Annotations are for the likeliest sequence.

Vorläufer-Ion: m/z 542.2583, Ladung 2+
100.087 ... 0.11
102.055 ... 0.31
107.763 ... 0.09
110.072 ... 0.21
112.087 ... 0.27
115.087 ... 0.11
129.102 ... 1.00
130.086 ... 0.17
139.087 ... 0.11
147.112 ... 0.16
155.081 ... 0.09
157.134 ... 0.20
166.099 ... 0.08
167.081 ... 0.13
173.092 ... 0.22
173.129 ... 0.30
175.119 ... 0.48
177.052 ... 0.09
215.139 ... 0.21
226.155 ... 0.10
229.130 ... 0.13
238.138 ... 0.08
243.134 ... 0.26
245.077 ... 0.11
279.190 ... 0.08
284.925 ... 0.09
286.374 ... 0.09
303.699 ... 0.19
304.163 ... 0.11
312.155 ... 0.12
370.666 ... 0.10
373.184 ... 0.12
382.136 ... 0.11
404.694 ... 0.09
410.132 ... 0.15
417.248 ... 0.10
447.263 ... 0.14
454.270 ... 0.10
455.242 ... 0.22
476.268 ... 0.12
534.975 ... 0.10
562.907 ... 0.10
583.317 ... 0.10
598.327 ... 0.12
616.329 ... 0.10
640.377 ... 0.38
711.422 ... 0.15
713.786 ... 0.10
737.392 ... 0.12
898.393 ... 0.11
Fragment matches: 102.055 is a(1)+; 112.087 is R-NH3 immonium; 175.119 is y(1)+; 215.139 is a(2)+; 243.134 is b(2)+; 304.163 is y(2)+; 417.248 is y(3)+
Call: ELKS(ph)EIER
Reliability: likely, 65%
Runners-up: EIS(ph)ELKER (unlikely, 15%); other (unlikely, 20%)
Precursor neutral mass: 1082.502 Da

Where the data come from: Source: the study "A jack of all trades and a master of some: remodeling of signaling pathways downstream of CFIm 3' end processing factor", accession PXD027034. Sample origin: Homo sapiens. Urea lysis, reduction and alkylation, Lys-C/trypsin digestion, C18 desalting, TMT 6-plex labelling, IMAC phosphopeptide enrichment; nano-LC C18 90 min gradient, Q Exactive HF, top-10 data-dependent acquisition. Conditions of this sample: material: cultured cells (cell line). These spectra were measured on Q Exactive HF.